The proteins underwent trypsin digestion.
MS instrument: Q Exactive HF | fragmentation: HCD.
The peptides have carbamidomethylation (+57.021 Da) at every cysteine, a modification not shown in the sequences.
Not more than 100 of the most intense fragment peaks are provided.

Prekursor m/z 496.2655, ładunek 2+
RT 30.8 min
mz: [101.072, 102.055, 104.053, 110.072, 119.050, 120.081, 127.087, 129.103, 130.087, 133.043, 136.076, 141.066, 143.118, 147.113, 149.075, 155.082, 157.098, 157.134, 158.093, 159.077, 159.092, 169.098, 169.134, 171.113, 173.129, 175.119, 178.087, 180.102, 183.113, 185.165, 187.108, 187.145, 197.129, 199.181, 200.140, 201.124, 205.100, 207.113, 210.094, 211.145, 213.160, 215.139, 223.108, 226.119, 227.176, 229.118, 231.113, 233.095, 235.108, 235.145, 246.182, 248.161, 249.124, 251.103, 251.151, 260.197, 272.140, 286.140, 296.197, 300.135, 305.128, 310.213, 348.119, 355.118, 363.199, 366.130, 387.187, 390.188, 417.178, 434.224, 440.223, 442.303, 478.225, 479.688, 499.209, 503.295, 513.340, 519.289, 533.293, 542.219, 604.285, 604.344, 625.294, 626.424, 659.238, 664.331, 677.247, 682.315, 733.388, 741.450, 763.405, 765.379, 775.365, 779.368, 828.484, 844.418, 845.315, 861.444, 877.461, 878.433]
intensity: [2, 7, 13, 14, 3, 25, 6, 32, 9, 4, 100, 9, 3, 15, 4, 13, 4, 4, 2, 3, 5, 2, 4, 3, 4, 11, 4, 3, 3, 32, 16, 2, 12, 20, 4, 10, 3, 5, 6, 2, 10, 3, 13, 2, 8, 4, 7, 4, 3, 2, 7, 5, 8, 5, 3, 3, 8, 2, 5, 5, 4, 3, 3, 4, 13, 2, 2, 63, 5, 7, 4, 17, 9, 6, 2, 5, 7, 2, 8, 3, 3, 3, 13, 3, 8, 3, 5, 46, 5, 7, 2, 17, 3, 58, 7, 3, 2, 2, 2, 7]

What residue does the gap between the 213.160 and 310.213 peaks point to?
Difference 97.053, in line with proline (P) (residue mass 97.053).

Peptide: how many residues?
Number of residues: 9.

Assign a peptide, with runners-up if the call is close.
IVPGFDSTR
Match probability: 0.99
Alternatives: none close

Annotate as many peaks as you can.
390.188 (y7++), 779.368 (y7), 682.315 (y6), 185.165 (a2), 120.081 (imm F), 625.294 (y5), 363.199 (y3), 175.119 (y1), 213.160 (b2), 478.225 (y4), 878.433 (y8), 417.178 (internal PGFD), 310.213 (b3), 158.093 (y1-NH3)

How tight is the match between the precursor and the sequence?
m/z (calc) = 496.2640; error = +3.0 ppm.

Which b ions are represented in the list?
b2 and b3.

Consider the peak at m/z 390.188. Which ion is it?
m/z 390.188 is y7++: the last 7 residues (PGFDSTR), charge 2+.

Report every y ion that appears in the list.
y1, y3, y4, y5, y6, y7 and y8.